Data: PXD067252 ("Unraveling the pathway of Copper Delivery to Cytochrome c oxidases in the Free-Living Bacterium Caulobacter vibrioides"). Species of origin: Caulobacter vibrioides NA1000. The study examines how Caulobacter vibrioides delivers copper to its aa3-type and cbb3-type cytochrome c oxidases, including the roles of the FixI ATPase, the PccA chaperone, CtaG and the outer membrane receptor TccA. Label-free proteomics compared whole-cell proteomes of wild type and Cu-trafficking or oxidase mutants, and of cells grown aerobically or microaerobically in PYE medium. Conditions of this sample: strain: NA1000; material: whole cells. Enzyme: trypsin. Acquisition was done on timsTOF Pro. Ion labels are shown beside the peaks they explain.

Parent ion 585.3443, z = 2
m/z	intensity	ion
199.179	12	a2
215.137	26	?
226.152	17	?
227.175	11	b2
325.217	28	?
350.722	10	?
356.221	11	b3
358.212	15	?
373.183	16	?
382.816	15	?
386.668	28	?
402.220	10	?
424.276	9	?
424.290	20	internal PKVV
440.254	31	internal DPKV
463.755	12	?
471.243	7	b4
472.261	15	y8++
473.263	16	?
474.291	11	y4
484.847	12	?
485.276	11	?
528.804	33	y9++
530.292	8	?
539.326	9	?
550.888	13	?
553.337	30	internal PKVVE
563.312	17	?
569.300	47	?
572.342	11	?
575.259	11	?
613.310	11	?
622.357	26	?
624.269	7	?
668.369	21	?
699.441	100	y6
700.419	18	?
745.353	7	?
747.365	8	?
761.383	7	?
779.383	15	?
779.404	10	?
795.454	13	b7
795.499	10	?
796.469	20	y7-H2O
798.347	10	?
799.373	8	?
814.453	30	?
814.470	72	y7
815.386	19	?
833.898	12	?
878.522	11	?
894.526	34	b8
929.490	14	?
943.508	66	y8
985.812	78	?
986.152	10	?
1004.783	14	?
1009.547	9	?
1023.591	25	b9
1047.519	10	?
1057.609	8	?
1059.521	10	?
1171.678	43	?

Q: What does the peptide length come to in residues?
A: It has 10 residues.

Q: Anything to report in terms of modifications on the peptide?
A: No, none.

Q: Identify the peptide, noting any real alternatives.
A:
* LLEDPKVVEK, 0.99